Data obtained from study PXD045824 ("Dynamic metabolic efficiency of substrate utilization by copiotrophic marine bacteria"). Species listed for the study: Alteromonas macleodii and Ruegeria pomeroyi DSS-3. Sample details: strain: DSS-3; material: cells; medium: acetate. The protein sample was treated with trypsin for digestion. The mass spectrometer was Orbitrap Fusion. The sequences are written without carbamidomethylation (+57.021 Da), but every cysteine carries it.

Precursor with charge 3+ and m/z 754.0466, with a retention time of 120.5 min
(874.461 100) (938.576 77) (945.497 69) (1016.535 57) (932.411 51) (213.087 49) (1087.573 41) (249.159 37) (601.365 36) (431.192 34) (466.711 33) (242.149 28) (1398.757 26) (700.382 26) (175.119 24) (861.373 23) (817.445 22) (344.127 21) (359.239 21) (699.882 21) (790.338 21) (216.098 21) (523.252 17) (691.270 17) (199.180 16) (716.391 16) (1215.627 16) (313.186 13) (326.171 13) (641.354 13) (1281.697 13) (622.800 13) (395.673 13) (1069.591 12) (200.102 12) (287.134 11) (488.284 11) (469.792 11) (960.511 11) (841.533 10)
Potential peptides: {"SQAM[Oxidation]GEAVAALQAAAGTDLEALR": "secure"}
Molecular formula: C93H158N28O35S; Calculated mass: 2259.1165 Da; Cleavages seen: 17 of 22; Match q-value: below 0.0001; Protein: Cytochrome c-554 (cycF, Q5LRM6); Position in protein: 115-137; Taxon: Ruegeria pomeroyi
What each peak is: y1 +R at 175.119, y3 +AL at 359.239, y4 +E at 488.284, y5 +L at 601.365, y6 +D at 716.391, y7 +T at 817.445, y8 +G at 874.461, y9 +A at 945.497, y10 +A at 1016.535, y11 +A at 1087.573, y12 +Q at 1215.627, y14^2+ +AL at 700.382, b2 +SQ at 216.098, b3 +A at 287.134, b7 at 691.270, b8 +V at 790.338, b9 +A at 861.373, b10 +A at 932.411, int QA at 200.102, int LQ at 242.149, int ALQ at 313.186